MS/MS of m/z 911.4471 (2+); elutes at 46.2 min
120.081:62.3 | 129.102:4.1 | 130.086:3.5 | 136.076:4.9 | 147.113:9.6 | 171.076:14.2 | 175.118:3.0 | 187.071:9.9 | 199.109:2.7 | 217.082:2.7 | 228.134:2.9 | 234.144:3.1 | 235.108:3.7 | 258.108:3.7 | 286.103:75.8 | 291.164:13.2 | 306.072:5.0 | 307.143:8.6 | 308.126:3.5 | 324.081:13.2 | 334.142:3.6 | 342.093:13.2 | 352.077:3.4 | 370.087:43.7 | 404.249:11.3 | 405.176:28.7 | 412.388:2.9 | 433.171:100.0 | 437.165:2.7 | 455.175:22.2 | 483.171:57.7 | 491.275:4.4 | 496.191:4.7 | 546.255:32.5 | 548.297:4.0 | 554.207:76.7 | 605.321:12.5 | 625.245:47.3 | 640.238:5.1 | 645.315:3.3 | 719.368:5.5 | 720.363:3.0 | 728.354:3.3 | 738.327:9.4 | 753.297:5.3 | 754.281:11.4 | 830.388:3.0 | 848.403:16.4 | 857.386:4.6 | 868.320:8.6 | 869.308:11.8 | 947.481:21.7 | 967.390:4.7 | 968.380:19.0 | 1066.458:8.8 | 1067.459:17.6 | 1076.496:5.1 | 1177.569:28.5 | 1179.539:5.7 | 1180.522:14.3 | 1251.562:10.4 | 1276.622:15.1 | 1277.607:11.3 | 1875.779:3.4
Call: (ac)-GADFLVTEVENGGSLGSK (very high)
PTMs: acetylation on the N-terminus | Molecular formula: C78H124N20O30 | Monoisotopic mass: 1820.8792 Da | Intensity explained: 50% | Source protein: Pyruvate kinase PKM (PKM, P14618) | Protein positions: 189-206 | Protein's organism: Homo sapiens | Neutral mass: 1820.880 Da | Residues whose order the peaks leave open: G1-A2, T7-E8
Annotation: 120.081: immonium F | 129.102: y1-H2O | 130.086: y1-NH3 | 147.113: y1 | 171.076: b2 | 187.071: internal AD | 234.144: y2 | 258.108: a3 | 286.103: b3 | 291.164: y3 | 334.142: internal ADF | 404.249: y4 | 405.176: a4 | 433.171: b4 | 491.275: y5 | 546.255: b5 | 548.297: y6 | 605.321: y7 | 645.315: b6 | 719.368: y8 | 728.354: b7-H2O | 830.388: y9-H2O | 848.403: y9 | 947.481: y10 | 1177.569: y12 | 1276.622: y13

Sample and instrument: Taxon: Homo sapiens. Protein digestion was performed with trypsin. Tandem mass spectra were obtained by HCD.